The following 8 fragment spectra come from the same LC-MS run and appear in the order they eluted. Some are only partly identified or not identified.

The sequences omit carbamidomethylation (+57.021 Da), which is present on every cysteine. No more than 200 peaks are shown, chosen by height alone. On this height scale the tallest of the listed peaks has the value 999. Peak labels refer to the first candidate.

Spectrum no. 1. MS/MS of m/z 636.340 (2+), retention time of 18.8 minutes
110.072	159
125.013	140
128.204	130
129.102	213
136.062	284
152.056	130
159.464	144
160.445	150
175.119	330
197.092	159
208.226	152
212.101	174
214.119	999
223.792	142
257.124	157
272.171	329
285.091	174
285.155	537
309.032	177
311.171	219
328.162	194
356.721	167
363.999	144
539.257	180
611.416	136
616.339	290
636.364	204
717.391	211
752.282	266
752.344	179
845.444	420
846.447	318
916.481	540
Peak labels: y1 = 175.119, y6 = 616.339, y7 = 717.391, y9 = 845.444, y10 = 916.481, b2 = 214.119, b3 = 285.155, b2-NH3 = 197.092, int NAA = 257.124, int NAAA = 328.162, y9 isotope = 846.447
First choice: VNAAAGATPTTAAR, firm
Monoisotopic mass: 1270.6630 Da; Bond coverage: 7 of 13

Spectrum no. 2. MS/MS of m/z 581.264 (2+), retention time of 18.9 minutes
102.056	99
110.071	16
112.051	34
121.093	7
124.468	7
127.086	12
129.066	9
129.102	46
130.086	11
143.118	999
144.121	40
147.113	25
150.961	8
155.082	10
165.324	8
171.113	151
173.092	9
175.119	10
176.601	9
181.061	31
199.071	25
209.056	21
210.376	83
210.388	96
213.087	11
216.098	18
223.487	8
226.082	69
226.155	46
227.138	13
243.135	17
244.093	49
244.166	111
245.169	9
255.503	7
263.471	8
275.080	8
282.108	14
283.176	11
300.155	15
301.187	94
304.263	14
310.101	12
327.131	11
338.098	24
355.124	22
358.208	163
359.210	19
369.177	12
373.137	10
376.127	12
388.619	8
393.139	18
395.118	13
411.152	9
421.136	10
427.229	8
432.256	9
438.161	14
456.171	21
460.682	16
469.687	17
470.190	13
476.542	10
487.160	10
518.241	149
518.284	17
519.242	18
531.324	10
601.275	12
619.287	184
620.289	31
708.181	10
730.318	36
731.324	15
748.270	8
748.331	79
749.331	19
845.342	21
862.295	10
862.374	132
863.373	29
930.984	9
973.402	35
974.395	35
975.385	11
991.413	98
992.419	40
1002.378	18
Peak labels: y1 = 147.113, y2 = 244.166, y3 = 301.187, y4 = 358.208, y5 = 518.241, y6 = 619.287, y7 = 748.331, y8 = 862.374, y9 = 991.413, b2 = 171.113, b3 = 300.155, y1-H2O = 129.102, y1-NH3 = 130.086, y2-H2O = 226.155, y2-NH3 = 227.138, y3-H2O = 283.176, y6-H2O = 601.275, y7-H2O = 730.318, y8-NH3 = 845.342, y9-H2O = 973.402, a2 = 143.118, int GP-CO = 127.086, int GP = 155.082, int EN-CO = 216.098, int EN-H2O = 226.082, int IE = 243.135, int EN = 244.093, int CGG = 275.080, int ENE-H2O = 355.124, int ENE = 373.137, int TCGG = 376.127, immonium E = 102.056, a2 isotope = 144.121, y2 isotope = 245.169, y4 isotope = 359.210, y5 isotope = 519.242, y6 isotope = 620.289, y7-H2O isotope = 731.324, y7 isotope = 749.331, y8 isotope = 863.373, y9 isotope = 992.419
First choice: GIENETCGGPK, firm
Monoisotopic mass: 1160.5132 Da; Bond coverage: 9 of 10

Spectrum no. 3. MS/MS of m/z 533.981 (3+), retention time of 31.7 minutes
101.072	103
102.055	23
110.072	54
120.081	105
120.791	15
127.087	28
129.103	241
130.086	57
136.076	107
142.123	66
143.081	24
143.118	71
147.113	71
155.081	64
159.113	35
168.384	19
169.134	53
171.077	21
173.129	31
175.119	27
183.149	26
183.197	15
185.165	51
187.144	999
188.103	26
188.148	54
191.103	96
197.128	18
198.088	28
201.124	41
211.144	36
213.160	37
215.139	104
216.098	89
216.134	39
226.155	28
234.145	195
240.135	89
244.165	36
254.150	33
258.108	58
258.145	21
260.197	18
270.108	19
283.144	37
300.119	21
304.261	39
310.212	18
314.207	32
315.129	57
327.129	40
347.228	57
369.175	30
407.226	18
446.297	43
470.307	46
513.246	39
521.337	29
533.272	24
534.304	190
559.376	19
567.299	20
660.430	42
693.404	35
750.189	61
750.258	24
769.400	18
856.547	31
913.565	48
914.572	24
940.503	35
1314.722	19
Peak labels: y1 = 147.113, y2 = 234.145, y3 = 347.228, y4 = 446.297, y5 = 559.376, y6 = 660.430, y8 = 856.547, y9 = 913.565, y10++ = 521.337, y13++ = 693.404, b2 = 215.139, b9 = 940.503, y1-H2O = 129.103, y1-NH3 = 130.086, y2-H2O = 216.134, b2-H2O = 197.128, a2 = 187.144, int GP-CO = 127.087, int GP = 155.081, int VT-CO = 173.129, int IV-CO = 185.165, int NT-CO = 188.103, int NT-H2O = 198.088, int VT = 201.124, int IV = 213.160, int NT = 216.098, int EK-H2O = 240.135, int GPV = 254.150, int EK = 258.145, int VTI = 314.207, immonium E = 102.055, a2 isotope = 188.148, y9 isotope = 914.572
First choice: TINTEKGPVTIVISK, firm
Monoisotopic mass: 1598.9243 Da; Bond coverage: 10 of 14

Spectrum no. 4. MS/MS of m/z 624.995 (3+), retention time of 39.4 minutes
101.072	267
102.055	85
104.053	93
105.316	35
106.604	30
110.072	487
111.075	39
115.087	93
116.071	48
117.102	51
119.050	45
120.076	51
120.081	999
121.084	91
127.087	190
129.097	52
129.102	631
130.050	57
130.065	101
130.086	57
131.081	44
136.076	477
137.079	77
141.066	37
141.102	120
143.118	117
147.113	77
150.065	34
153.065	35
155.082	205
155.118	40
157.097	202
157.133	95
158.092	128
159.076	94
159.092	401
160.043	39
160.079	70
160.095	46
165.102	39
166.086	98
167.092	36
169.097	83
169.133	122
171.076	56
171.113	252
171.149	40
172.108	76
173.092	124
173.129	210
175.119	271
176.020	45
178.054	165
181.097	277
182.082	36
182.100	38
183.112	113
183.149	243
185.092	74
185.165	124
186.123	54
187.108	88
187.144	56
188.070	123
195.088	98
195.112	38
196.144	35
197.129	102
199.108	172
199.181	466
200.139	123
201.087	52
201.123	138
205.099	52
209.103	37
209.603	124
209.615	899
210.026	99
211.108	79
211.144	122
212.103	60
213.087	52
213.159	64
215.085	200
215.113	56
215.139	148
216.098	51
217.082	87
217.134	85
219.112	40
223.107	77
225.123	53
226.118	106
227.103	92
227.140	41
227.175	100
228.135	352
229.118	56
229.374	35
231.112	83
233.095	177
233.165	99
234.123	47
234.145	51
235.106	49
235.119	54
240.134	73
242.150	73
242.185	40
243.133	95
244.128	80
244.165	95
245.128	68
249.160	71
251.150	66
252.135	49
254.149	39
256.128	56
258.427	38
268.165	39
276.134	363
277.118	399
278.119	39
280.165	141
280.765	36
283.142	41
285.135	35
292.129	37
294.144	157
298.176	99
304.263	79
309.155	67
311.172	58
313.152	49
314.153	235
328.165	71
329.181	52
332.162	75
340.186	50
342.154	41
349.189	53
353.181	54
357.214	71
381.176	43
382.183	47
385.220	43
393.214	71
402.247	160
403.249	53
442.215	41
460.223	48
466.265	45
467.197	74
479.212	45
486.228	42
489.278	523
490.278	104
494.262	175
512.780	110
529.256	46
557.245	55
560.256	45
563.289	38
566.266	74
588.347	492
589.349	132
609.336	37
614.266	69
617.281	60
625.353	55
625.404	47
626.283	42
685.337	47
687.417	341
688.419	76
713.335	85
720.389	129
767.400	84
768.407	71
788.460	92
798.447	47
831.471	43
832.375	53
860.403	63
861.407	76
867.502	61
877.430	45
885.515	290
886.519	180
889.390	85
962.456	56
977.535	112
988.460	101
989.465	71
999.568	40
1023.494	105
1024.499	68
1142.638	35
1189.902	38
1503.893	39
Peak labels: y1 = 175.119, y4 = 402.247, y5 = 489.278, y6 = 588.347, y7 = 687.417, y8 = 788.460, y9 = 885.515, b2 = 157.097, b3 = 244.128, b7 = 566.266, b8 = 713.335, b9 = 860.403, b10 = 988.460, y1-NH3 = 158.092, y2-NH3 = 215.113, y4-NH3 = 385.220, y9-H2O = 867.502, y11-H2O = 1142.638, b3-H2O = 226.118, b4-H2O = 283.142, b10-NH3++ = 486.228, a2 = 129.102, a8 = 685.337, int SGA = 216.098, int GLG = 228.135, int PTV-H2O = 280.165, int PTV = 298.176, int GHF = 342.154, int VSGL = 357.214, immonium Q = 101.072, immonium H = 110.072, immonium F = 120.081, immonium H isotope = 111.075, immonium F isotope = 121.084, y4 isotope = 403.249, y5 isotope = 490.278, y6 isotope = 589.349, y7 isotope = 688.419, y9 isotope = 886.519, b10 isotope = 989.465
First choice: VGSGAGHFFQPTVVSGLGR, firm
Monoisotopic mass: 1871.9642 Da; Bond coverage: 12 of 18

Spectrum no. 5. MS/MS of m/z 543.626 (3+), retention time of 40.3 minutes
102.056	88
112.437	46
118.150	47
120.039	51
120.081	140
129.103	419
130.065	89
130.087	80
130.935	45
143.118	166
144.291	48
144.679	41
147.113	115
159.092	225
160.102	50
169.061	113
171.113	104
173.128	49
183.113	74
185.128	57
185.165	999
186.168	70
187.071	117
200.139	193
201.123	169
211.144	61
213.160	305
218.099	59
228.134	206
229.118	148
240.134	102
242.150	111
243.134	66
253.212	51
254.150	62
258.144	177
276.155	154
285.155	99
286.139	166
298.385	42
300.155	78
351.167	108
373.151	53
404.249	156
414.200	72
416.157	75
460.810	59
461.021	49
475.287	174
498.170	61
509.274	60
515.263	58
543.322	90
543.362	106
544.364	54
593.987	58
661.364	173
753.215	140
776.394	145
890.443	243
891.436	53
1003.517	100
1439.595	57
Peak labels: y1 = 147.113, y2 = 276.155, y3 = 404.249, y4 = 475.287, y5 = 661.364, y6 = 776.394, y7 = 890.443, y8 = 1003.517, b2 = 213.160, y1-H2O = 129.103, y1-NH3 = 130.087, y2-H2O = 258.144, a2 = 185.165, int GL-CO = 143.118, int EG-H2O = 169.061, int GL = 171.113, int EG = 187.071, int AK = 200.139, int VE-CO = 201.123, int LN = 228.134, int VE = 229.118, int GLN = 285.155, int VEG = 286.139, int EGL = 300.155, int DWA = 373.151, int EGLN = 414.200, int NDW = 416.157, int WAKE = 515.263, immonium E = 102.056, immonium W = 159.092, a2 isotope = 186.168
First choice: IVEGLNLNDWAKEK, firm
Monoisotopic mass: 1627.8570 Da; Bond coverage: 9 of 13

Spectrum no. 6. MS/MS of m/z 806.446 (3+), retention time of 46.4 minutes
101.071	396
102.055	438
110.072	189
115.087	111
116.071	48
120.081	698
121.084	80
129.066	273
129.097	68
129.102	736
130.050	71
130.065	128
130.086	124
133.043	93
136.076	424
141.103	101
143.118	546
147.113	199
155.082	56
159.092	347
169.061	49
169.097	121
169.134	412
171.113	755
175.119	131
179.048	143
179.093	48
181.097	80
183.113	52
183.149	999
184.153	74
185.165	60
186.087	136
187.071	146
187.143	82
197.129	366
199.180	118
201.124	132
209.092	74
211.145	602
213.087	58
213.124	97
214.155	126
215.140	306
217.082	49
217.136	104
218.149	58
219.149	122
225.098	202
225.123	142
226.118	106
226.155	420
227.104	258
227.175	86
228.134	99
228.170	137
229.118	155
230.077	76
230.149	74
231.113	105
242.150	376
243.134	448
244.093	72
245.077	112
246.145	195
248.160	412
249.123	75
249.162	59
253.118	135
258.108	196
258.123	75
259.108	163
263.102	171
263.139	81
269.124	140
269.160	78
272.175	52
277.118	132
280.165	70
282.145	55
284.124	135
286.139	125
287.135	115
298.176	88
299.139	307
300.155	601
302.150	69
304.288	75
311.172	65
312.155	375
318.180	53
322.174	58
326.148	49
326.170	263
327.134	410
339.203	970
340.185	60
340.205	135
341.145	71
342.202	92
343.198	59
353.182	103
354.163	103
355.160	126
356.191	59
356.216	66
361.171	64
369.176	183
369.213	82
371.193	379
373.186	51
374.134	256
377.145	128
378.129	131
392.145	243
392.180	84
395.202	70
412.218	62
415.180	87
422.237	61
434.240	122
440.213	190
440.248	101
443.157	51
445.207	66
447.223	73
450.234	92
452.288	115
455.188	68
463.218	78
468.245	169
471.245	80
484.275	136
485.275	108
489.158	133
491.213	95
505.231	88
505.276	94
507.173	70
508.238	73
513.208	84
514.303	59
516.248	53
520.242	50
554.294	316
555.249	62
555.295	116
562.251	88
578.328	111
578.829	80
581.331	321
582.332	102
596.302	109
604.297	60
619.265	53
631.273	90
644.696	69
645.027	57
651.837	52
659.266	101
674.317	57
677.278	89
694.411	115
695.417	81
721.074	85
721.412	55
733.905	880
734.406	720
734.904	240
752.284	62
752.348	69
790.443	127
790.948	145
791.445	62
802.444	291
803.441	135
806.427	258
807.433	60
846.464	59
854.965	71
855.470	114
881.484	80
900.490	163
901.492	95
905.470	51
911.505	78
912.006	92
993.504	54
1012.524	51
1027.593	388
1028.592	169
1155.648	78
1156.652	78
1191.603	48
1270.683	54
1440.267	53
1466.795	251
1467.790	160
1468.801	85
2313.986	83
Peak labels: y1 = 147.113, y2 = 248.160, y3 = 434.240, y4 = 505.276, y7 = 802.444, y9 = 1027.593, y9++ = 514.303, y11 = 1155.648, y11++ = 578.328, y12 = 1270.683, y14 = 1466.795, y14++ = 733.905, y15++ = 790.443, y16++ = 854.965, y17++ = 911.505, b2 = 129.066, b3 = 258.108, b4 = 355.160, b5 = 468.245, b6 = 596.302, y1-H2O = 129.102, y1-NH3 = 130.086, y2-H2O = 230.149, y2-NH3++ = 116.071, b5-H2O = 450.234, a2 = 101.071, a5 = 440.248, immonium E = 102.055, immonium W = 159.092, y2 isotope = 249.162, y11++ isotope = 578.829, y14++ isotope = 734.406, y14++ 2nd isotope = 734.904, y15++ isotope = 790.948, y15++ 2nd isotope = 791.445, y7 isotope = 803.441, y16++ isotope = 855.470, y17++ isotope = 912.006, y9 isotope = 1028.592, y11 isotope = 1156.652, y14 isotope = 1467.790, y14 2nd isotope = 1468.801
First choice: AGEPLQLEIPVDGAPKPTVAWTK, good
Monoisotopic mass: 2416.3002 Da; Bond coverage: 16 of 22

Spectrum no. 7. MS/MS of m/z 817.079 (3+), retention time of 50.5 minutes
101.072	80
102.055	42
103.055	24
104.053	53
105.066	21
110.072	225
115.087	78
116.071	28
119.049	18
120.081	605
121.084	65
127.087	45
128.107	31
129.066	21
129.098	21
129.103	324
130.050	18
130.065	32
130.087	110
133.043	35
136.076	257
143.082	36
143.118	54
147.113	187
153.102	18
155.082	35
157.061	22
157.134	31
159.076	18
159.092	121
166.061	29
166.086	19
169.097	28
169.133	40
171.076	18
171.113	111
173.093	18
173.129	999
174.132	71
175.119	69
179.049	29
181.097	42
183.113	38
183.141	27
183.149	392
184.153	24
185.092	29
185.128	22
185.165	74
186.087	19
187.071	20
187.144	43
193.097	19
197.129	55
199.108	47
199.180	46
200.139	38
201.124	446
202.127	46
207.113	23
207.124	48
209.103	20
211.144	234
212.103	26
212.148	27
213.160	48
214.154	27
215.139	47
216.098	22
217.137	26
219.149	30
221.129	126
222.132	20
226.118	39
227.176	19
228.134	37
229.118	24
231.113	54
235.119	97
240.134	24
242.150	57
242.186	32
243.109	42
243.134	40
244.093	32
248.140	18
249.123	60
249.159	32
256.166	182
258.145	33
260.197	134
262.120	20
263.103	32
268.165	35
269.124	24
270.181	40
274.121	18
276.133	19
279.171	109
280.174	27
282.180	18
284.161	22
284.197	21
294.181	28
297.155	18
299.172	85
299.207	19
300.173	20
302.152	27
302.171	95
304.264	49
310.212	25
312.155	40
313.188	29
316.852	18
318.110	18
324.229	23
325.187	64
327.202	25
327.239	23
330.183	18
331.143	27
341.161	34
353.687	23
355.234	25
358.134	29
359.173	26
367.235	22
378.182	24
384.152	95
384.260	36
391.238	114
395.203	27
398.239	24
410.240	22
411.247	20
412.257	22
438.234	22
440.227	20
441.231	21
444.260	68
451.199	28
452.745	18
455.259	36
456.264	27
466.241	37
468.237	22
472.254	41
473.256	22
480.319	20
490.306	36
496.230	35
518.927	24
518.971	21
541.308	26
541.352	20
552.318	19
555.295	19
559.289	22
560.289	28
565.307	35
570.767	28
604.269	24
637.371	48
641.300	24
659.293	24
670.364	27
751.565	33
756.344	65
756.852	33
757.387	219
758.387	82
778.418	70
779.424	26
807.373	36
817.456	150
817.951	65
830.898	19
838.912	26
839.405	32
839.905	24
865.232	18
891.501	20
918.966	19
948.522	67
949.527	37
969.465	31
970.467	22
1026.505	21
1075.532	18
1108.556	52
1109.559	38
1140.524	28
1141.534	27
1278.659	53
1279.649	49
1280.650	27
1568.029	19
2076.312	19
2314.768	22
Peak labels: y1 = 147.113, y2 = 260.197, y3 = 391.238, y4 = 490.306, y5 = 637.371, y14++ = 838.912, y17++ = 969.465, b2 = 201.124, b3 = 302.171, y1-H2O = 129.103, y1-NH3 = 130.087, y2-H2O = 242.186, b2-H2O = 183.113, b3-H2O = 284.161, a2 = 173.129, int LGG = 228.134, int GGF = 262.120, int PLG = 268.165, int GFP = 302.152, int PLGG = 325.187, int NQD = 358.134, int GGFP = 359.173, int FVM = 378.182, int PLGGF = 472.254, immonium Q = 101.072, immonium E = 102.055, immonium M = 104.053, immonium H = 110.072, immonium F = 120.081, immonium Y = 136.076, immonium F isotope = 121.084, a2 isotope = 174.132, b2 isotope = 202.127, int PLGGF isotope = 473.256
First choice: SITPLGGFPHYGEVNQDFVMIK, good
Monoisotopic mass: 2448.2148 Da; Bond coverage: 9 of 21

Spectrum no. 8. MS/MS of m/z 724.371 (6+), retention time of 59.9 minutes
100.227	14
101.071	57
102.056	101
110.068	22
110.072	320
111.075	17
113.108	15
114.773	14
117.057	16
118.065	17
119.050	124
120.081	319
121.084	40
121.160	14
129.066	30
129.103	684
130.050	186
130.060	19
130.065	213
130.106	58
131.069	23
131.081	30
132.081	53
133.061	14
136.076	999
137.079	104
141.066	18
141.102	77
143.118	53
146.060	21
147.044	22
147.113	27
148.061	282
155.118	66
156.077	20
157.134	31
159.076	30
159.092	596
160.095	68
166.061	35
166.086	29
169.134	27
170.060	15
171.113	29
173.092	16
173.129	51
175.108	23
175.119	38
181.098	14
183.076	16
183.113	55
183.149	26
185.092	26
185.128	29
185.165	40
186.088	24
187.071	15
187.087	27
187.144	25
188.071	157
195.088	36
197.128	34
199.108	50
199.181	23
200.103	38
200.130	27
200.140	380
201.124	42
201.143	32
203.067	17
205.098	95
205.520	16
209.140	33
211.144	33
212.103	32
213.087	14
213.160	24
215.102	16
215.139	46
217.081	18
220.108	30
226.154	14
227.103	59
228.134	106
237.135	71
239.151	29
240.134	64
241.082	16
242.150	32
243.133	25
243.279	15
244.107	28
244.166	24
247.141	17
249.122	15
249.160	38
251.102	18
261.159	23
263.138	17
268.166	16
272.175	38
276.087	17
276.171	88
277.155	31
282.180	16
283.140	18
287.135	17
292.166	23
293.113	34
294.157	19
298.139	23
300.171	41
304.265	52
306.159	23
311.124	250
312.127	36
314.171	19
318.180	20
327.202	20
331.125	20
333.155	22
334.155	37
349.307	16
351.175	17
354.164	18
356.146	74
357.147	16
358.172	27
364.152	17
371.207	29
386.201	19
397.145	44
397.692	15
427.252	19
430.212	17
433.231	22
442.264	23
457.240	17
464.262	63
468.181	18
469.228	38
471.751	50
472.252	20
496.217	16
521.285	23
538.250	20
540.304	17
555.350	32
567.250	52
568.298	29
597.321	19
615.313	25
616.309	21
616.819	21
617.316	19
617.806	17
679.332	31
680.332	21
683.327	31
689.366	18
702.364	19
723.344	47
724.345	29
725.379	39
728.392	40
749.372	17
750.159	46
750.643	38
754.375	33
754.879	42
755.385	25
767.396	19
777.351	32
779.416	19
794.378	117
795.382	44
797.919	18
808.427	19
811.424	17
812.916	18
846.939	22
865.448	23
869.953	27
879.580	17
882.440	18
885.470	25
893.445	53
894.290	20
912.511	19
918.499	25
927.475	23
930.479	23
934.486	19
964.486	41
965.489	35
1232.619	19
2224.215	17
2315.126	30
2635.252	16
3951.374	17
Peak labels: y1 = 148.061, y2 = 311.124, b2 = 228.134, b3 = 327.202, b4 = 464.262, b5 = 521.285, b8 = 794.378, b8++ = 397.692, b9 = 893.445, b10 = 964.486, b15++ = 754.375, y1-H2O = 130.050, y2-H2O = 293.113, b8-NH3 = 777.351, a2 = 200.140, a9 = 865.448, int AS-CO = 131.081, int AS-H2O = 141.066, int AV-CO = 143.118, int IA-CO = 157.134, int AS = 159.076, int AV = 171.113, int IA = 185.128, int IV-CO = 185.165, int AN = 186.088, int DA = 187.071, int HG = 195.088, int PE-CO = 199.108, int AQ = 200.103, int SD = 203.067, int VH-CO = 209.140, int IV = 213.160, int VD = 215.102, int EI-CO = 215.139, int KP = 226.154, int PE = 227.103, int VH = 237.135, int AVA = 242.150, int EI = 243.133, int GW = 244.107, int IY-CO = 249.160, int LW-CO = 272.175, int FK = 276.171, int IY = 277.155, int SAQ = 287.135, int YK = 292.166, int VHG = 294.157, int LW = 300.171, int WF-CO = 306.159, int EIA = 314.171, int GSDA = 331.125, int WF = 334.155, int PEE = 356.146, int ASAQ = 358.172, int ALW = 371.207, int QKE = 386.201, int HGSD = 397.145, int EIAL = 427.252, int KEIA = 442.264, int AQKE = 457.240, int PEEL = 469.228, int PEELV = 568.298, int PEELVD = 683.327, immonium Q = 101.071, immonium E = 102.056, immonium H = 110.072, immonium F = 120.081, immonium Y = 136.076, immonium W = 159.092, immonium H isotope = 111.075, immonium F isotope = 121.084, immonium Y isotope = 137.079, immonium W isotope = 160.095, a2 isotope = 201.143, y2 isotope = 312.127, int PEE isotope = 357.147, b15++ isotope = 754.879, b15++ 2nd isotope = 755.385, b8 isotope = 795.382, b10 isotope = 965.489
First choice: NIVHGSDAVASAQKEIALWFKPEELVDYKLANHGWIYE, tentative

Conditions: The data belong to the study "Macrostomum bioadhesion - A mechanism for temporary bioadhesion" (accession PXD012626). Organism(s): Macrostomum lignano. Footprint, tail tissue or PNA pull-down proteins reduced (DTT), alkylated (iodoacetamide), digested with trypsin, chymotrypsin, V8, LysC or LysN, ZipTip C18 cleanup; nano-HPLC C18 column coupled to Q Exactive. Sample conditions: strain: DV1. The proteins had been digested by trypsin. Instrument: Q Exactive, HCD.